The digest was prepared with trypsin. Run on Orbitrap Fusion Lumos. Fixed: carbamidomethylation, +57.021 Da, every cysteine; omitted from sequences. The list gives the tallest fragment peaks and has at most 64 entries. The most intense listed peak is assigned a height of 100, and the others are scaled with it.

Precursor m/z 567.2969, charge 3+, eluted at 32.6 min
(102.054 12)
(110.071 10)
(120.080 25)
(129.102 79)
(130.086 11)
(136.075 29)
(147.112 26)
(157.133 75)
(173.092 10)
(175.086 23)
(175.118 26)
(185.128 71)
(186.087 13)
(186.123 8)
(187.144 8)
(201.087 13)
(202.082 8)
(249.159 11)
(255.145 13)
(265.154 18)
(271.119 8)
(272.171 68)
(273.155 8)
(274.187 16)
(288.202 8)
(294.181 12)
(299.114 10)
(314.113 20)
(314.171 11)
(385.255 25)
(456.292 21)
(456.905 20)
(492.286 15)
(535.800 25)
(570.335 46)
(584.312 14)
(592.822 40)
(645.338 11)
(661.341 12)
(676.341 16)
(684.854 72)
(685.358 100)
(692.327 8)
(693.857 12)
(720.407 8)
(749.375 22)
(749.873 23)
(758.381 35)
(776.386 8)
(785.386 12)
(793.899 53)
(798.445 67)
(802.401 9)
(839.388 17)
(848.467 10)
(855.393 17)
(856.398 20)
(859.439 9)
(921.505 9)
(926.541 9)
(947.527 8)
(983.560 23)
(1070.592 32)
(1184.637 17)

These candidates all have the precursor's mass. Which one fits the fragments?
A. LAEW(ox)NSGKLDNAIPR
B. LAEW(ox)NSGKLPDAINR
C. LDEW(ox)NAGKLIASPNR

A (LAEW(ox)NSGKLDNAIPR). b and y ion matches: 19 for A, 15 for B and 2 for C.

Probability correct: 90%
Ions assigned:
102.05	immonium E
157.13	a_2
173.09	internal AE-CO
175.12	y_1
185.13	b_2
186.09	internal NA
186.12	internal GK
201.09	internal AE
202.08	internal NS
255.15	y_2-NH3
272.17	y_2
273.16	internal SGK
314.17	b_3
385.26	y_3
456.29	y_4
492.29	y_9^2
535.80	y_10^2
570.34	y_5
584.31	y_11-NH3^2
592.82	y_11^2
684.85	y_12-H2O^2
685.36	y_6
693.86	y_12^2
749.38	y_13-H2O^2
749.87	y_13-NH3^2
758.38	y_13^2
785.39	y_14-NH3^2
793.90	y_14^2
798.45	y_7
926.54	y_8
983.56	y_9
1070.59	y_10
1184.64	y_11